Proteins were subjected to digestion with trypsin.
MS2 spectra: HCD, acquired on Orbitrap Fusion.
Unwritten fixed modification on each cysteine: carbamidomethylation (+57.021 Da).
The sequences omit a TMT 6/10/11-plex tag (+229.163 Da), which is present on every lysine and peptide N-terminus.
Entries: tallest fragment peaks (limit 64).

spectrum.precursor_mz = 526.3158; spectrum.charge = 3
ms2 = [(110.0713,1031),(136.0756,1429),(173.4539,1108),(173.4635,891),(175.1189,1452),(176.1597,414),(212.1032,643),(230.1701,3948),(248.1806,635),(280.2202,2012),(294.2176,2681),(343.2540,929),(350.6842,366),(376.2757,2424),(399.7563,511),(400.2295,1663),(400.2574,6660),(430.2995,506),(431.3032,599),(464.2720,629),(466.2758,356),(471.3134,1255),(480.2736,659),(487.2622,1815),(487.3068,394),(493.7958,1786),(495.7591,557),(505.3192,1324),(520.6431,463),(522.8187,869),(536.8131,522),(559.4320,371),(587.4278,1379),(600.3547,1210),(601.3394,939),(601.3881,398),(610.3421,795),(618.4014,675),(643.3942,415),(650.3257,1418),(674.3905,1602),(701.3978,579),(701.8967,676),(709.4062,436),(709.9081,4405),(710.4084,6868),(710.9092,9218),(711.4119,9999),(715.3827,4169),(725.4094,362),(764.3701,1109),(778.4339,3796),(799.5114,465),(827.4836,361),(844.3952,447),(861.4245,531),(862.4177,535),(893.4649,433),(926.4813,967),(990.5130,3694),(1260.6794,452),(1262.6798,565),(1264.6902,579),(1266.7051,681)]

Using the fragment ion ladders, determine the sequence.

The neutral mass of the precursor (m/z 526.3158, 3+) is 1575.926 Da.

The y series goes from the C-terminus, and its starting value is water plus a proton (19.018):
y1 376.2757: +357.2579 = K(+229.16)
y2 505.3192: +129.0435 = E
y3 618.4014: +113.0822 = L/I
y4 778.4339: +160.0325 = C(+57.02)
y5 893.4649: +115.0310 = D
y6 990.5130: +97.0481 = P
Between the last y ion and the whole peptide (MH+): 586.42 = K(+229.16) with the terminal +229.16

Stepping through the b ions from the N-terminus, beginning from a proton (1.007):
b1 587.4278: +586.4205 = K(+229.16) with the terminal +229.16
b3 799.5114: +212.0836 = a gap consistent with D + P

The matched peptide reads KPDCLEK and has a calculated mass of 1575.926 Da. Note that the steps do not separate L from I.

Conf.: very strong, 99%
Labelled peaks:
- y1, 376.2757
- y2, 505.3192
- y3, 618.4014
- y4, 778.4339
- y5, 893.4649
- y6, 990.5130
- y6(2+), 495.7591
- b1, 587.4278
- b1(2+), 294.2176
- b3, 799.5114
- b3(2+), 400.2574
- b4(2+), 480.2736
- b5(2+), 536.8131
- b6(2+), 601.3394
- y2-H2O, 487.3068
- a1, 559.4320
- parent-NH3(3+), 520.6431
- tag ion, 230.1701